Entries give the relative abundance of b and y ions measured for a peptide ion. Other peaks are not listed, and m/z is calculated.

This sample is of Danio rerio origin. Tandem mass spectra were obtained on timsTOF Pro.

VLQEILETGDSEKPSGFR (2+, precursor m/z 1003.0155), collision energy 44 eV
470.2609 63 b(4)
563.2936 31 y(5)
583.3450 60 b(5)
691.3886 67 y(6)
696.4291 46 b(6)
825.4716 16 b(7)
907.4632 46 y(8)
926.5193 49 b(8)
1079.5116 13 y(10)
1180.5593 40 y(11)
1185.5997 100 b(11)
1422.6859 55 y(13)

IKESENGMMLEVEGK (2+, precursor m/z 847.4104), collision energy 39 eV
333.1768 88 y(3)
371.2289 98 b(3)
432.2453 86 y(4)
458.2609 100 b(4)
561.2878 65 y(5)
587.3035 43 b(5)
674.3719 82 y(6)
805.4124 18 y(7)
993.4744 75 y(9)
1133.5330 37 b(10)

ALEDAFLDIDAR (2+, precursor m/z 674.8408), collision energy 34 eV
185.1284 61 b(2)
246.1561 83 y(2)
314.1711 100 b(3)
361.1830 65 y(3)
429.1980 95 b(4)
474.2671 51 y(4)
500.2351 68 b(5)
589.2940 63 y(5)
647.3035 34 b(6)
702.3781 85 y(6)
849.4465 73 y(7)
875.4146 36 b(8)
920.4836 72 y(8)
988.4986 24 b(9)
1035.5105 83 y(9)
1164.5531 18 y(10)

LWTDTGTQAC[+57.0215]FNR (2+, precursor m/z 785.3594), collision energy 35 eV
289.1619 50 y(2)
300.1707 80 b(2)
401.2183 63 b(3)
436.2303 73 y(3)
516.2453 40 b(4)
596.2609 72 y(4)
617.2930 50 b(5)
667.2980 100 y(5)
674.3144 12 b(6)
775.3621 40 b(7)
795.3566 43 y(6)
896.4043 11 y(7)
903.4207 23 b(8)
953.4258 32 y(8)
1054.4735 10 y(9)
1134.4884 53 b(10)
1169.5004 24 y(10)
1270.5481 49 y(11)
1456.6274 48 y(12)